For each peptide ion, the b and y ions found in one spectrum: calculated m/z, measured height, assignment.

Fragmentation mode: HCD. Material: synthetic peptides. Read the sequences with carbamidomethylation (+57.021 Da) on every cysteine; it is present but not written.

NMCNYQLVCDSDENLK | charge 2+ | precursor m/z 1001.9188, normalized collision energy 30
980.399   999 = y8, 1079.467   715 = y9, 1192.551   441 = y10, 406.121   391 = b3, 705.341   300 = y6, 246.091   270 = b2, 820.368   250 = y7, 683.228   235 = b5, 503.282   206 = y4, 1320.610   204 = y11
374.240   190 = y3, 520.164   136 = b4, 147.113   117 = y1, 618.309   112 = y5, 1483.673   100 = y12, 260.197   85 = y2, 1597.716   53 = y13, 924.370   48 = b7, 811.286   28 = b6

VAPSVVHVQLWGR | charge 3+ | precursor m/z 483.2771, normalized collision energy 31
590.833   999 = y10 2+, 639.359   819 = y11 2+, 895.490   600 = y7, 659.362   557 = y5, 448.248   504 = y7 2+, 758.431   490 = y6, 171.113   313 = b2, 497.783   285 = y8 2+, 531.304   279 = y4, 994.558   246 = y8
547.317   238 = y9 2+, 418.220   204 = y3, 674.878   120 = y12 2+, 232.140   93 = y2, 1093.626   52 = y9, 1180.659   48 = y10, 175.119   47 = y1, 379.719   35 = y6 2+, 395.235   20 = b8 2+, 690.393   10 = b7
330.185   9 = y5 2+, 355.198   8 = b4

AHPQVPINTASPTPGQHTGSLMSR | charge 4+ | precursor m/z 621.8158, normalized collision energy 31
585.788   999 = y11 2+, 533.283   567 = b5, 728.354   357 = y14 2+, 209.103   355 = b2, 684.838   304 = y13 2+, 743.420   215 = b7, 1170.568   202 = y11, 751.377   154 = y7, 636.312   145 = y12 2+, 888.436   128 = y8
479.759   125 = b9 2+, 315.672   123 = b6 2+, 650.329   116 = y6, 857.463   106 = b8, 763.873   91 = y15 2+, 434.215   83 = b4, 506.276   75 = y4, 537.261   55 = y10 2+, 814.396   50 = y16 2+, 175.119   46 = y1
1073.516   44 = y10, 871.418   43 = y17 2+, 958.510   42 = b9, 444.721   41 = y8 2+, 456.894   39 = y13 3+, 429.235   38 = b8 2+, 651.327   35 = y19 3+, 393.191   35 = y3, 630.336   33 = b6, 1368.669   28 = y13
1016.494   27 = y9, 593.308   25 = y5, 1271.616   21 = y12, 515.277   20 = b10 2+, 485.905   19 = y14 3+, 976.486   16 = y19 2+, 508.751   16 = y9 2+, 372.214   14 = b7 2+, 262.151   14 = y2, 1029.548   13 = b10
1116.580   13 = b11, 390.861   12 = y11 3+, 267.145   11 = b5 2+, 1455.701   11 = y14, 741.704   10 = b22 3+, 612.311   10 = b18 3+

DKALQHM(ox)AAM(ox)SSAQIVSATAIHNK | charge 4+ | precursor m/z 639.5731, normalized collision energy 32
751.840   999 = b14 2+, 841.453   951 = y8, 687.811   332 = b13 2+, 940.521   309 = y9, 808.382   280 = b15 2+, 398.215   274 = y3, 683.383   274 = y6, 754.421   220 = y7, 582.336   180 = y5, 511.299   148 = y4
652.292   129 = b12 2+, 261.156   117 = y2, 601.291   117 = b17 3+, 608.776   100 = b11 2+, 565.260   95 = b10 2+, 911.440   76 = b8, 147.113   75 = y1, 901.432   70 = b17 2+, 1053.605   63 = y10, 244.129   59 = b2
342.195   50 = y6 2+, 421.230   49 = y8 2+, 470.764   49 = y9 2+, 857.916   47 = b16 2+, 314.179   43 = y9 3+, 456.224   43 = b8 2+, 347.188   38 = b6 2+, 131.081   37 = y2 2+

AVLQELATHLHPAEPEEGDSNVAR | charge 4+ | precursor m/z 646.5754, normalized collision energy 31
718.348   999 = y7, 546.299   799 = y5, 171.113   672 = b2, 755.904   647 = b14 2+, 847.390   525 = y8, 246.156   502 = y2, 868.952   472 = b16 2+, 459.267   436 = y4, 661.326   379 = y6, 345.224   363 = y3
537.247   324 = y10 2+, 175.119   218 = y1, 805.063   183 = y22 3+, 1213.669   167 = b11, 1073.486   140 = y10, 284.197   133 = b3, 933.473   112 = b17 2+, 607.338   94 = b11 2+, 685.813   93 = y13 2+, 273.653   86 = y5 2+
1019.497   86 = b19 2+, 804.431   81 = b15 2+, 691.383   78 = b13 2+, 1086.519   72 = y20 2+, 976.433   59 = y9, 767.368   53 = y21 3+, 965.456   48 = y18 2+, 1076.610   44 = b10, 1021.998   43 = y19 2+, 504.272   42 = b14 3+
961.984   42 = b18 2+, 331.167   40 = y6 2+, 1370.618   36 = y13, 929.938   35 = y17 2+, 963.526   34 = b9, 536.623   31 = b15 3+, 359.678   30 = y7 2+, 461.258   28 = b13 3+, 412.255   26 = b4, 1510.801   26 = b14
1202.528   26 = y11, 1120.035   25 = b21 2+, 655.864   19 = b12 2+